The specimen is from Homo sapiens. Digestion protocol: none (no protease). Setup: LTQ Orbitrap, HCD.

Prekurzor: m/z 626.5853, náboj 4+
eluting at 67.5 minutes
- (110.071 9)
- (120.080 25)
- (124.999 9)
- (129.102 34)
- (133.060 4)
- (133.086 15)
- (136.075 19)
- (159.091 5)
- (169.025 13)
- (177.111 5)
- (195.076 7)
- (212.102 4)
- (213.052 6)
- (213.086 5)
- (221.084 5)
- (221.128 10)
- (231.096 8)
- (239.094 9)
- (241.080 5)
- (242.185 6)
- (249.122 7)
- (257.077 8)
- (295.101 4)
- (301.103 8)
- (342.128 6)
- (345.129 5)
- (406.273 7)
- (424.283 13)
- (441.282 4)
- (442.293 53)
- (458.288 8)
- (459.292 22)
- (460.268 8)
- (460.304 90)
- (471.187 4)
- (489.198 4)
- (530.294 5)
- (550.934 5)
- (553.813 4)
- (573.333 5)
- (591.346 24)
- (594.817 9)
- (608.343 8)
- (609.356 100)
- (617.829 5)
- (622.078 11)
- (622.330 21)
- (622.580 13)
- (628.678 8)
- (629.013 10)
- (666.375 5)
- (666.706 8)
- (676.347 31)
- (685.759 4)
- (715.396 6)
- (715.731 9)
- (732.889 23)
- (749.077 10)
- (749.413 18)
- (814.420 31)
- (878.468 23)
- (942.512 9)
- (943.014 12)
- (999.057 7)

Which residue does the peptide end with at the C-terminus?
Phenylalanine [F].

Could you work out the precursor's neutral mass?
2502.312 Da, the result of (m/z minus 1.00728) times 4.

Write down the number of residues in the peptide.
Residues: 19.

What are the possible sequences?
EETFLKKYLYEIARRHPYF - 0.99

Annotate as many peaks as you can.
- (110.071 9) [H immonium]
- (120.080 25) [F immonium]
- (124.999 9) [?]
- (129.102 34) [?]
- (133.060 4) [?]
- (133.086 15) [?]
- (136.075 19) [Y immonium]
- (159.091 5) [?]
- (169.025 13) [?]
- (177.111 5) [?]
- (195.076 7) [?]
- (212.102 4) [?]
- (213.052 6) [?]
- (213.086 5) [?]
- (221.084 5) [?]
- (221.128 10) [?]
- (231.096 8) [a2]
- (239.094 9) [?]
- (241.080 5) [b2-18]
- (242.185 6) [?]
- (249.122 7) [?]
- (257.077 8) [?]
- (295.101 4) [?]
- (301.103 8) [?]
- (342.128 6) [b3-18]
- (345.129 5) [?]
- (406.273 7) [?]
- (424.283 13) [?]
- (441.282 4) [?]
- (442.293 53) [?]
- (458.288 8) [?]
- (459.292 22) [?]
- (460.268 8) [?]
- (460.304 90) [?]
- (471.187 4) [?]
- (489.198 4) [b4-18]
- (530.294 5) [y8^2]
- (550.934 5) [?]
- (553.813 4) [?]
- (573.333 5) [?]
- (591.346 24) [?]
- (594.817 9) [y9^2]
- (608.343 8) [?]
- (609.356 100) [?]
- (617.829 5) [?]
- (622.078 11) [precursor-18^4]
- (622.330 21) [precursor-17^4]
- (622.580 13) [precursor-17^4+i]
- (628.678 8) [y14^3]
- (629.013 10) [y14^3+i]
- (666.375 5) [y15^3]
- (666.706 8) [y15^3+i]
- (676.347 31) [y10^2]
- (685.759 4) [?]
- (715.396 6) [y16^3]
- (715.731 9) [y16^3+i]
- (732.889 23) [y11^2]
- (749.077 10) [y17^3]
- (749.413 18) [y17^3+i]
- (814.420 31) [y12^2]
- (878.468 23) [y13^2]
- (942.512 9) [y14^2]
- (943.014 12) [y14^2+i]
- (999.057 7) [y15^2]

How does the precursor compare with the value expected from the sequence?
A theoretical m/z of 626.5838 puts the error at +2.4 ppm.

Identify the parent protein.
Albumin (ALB, P02768), residues 155 to 173.

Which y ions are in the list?
y8, y9, y10, y11, y12, y13, y14, y15, y16 and y17.